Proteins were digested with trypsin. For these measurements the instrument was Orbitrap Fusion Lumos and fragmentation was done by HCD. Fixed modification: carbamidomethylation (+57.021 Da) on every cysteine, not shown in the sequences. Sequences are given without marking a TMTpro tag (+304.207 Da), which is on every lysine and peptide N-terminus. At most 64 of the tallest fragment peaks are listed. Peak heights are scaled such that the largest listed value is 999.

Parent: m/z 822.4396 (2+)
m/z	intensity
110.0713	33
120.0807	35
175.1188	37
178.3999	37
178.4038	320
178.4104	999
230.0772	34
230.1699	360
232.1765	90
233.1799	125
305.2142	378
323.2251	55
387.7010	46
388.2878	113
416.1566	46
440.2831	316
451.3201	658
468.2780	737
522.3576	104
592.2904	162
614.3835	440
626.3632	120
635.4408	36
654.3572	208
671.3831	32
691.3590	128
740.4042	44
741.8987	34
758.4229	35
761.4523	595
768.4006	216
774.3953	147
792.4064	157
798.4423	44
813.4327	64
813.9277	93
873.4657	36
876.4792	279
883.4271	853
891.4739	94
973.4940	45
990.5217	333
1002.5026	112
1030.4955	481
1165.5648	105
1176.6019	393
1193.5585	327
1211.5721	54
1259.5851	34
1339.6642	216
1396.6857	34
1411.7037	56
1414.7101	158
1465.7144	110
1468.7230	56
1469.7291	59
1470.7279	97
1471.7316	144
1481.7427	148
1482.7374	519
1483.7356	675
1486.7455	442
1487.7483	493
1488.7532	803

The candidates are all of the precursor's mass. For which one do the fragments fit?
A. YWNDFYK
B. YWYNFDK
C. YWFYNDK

A, which is YWNDFYK. Matched b and y ions by option: 12 for A, 6 for B and 6 for C.

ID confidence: 99%
Matched peaks:
| m/z | ion |
|---|---|
| 451.3201 | y1 |
| 614.3835 | y2 |
| 761.4523 | y3 |
| 876.4792 | y4 |
| 990.5217 | y5 |
| 1176.6019 | y6 |
| 468.2780 | b1 |
| 654.3572 | b2 |
| 768.4006 | b3 |
| 883.4271 | b4 |
| 1030.4955 | b5 |
| 1193.5585 | b6 |
| 973.4940 | y5-NH3 |
| 440.2831 | a1 |
| 626.3632 | a2 |
| 740.4042 | a3 |
| 1002.5026 | a5 |
| 1165.5648 | a6 |
| 813.4327 | precursor-H2O^2 |
| 813.9277 | precursor-NH3^2 |
| 230.0772 | int(ND) |
| 416.1566 | int(WND) |
| 120.0807 | immonium F |
| 305.2142 | tag ion |